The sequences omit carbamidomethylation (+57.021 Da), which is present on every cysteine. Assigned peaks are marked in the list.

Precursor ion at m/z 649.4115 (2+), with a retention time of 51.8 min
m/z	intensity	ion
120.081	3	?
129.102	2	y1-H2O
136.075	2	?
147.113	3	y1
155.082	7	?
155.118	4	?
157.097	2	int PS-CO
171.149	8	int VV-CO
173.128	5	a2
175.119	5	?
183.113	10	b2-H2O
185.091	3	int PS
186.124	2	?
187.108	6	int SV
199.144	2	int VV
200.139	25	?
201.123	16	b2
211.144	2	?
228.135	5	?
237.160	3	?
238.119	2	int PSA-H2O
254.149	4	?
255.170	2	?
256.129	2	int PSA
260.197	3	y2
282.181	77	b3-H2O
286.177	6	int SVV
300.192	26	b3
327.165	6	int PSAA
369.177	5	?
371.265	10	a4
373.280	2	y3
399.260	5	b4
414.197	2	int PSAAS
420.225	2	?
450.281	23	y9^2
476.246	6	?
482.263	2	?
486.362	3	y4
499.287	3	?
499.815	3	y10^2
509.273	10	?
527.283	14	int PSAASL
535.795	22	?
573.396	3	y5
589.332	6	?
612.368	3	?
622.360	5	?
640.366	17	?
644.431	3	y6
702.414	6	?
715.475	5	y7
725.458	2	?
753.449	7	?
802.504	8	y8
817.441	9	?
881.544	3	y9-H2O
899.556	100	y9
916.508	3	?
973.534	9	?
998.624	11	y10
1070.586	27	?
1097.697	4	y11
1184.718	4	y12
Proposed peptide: ISVVPSAASLIIK
Match confidence: firm
Modifications: none
Molecular formula: C60H108N14O17
Calculated monoisotopic mass: 1296.8017 Da
Matched intensity: 65%
Backbone bonds with an ion: 12 of 12
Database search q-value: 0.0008
Observed mass: 1296.808 Da
Peptide ends: one end was not made by the enzyme
Order not fixed by the main ion series: none

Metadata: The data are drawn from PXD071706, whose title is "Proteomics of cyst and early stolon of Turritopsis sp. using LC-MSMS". Sample conditions: organism: Turritopsis sp; material: early stolon; treatment: mechanical injury. Peptides were generated by digestion with trypsin. Instrument: LTQ Orbitrap; fragmentation: HCD.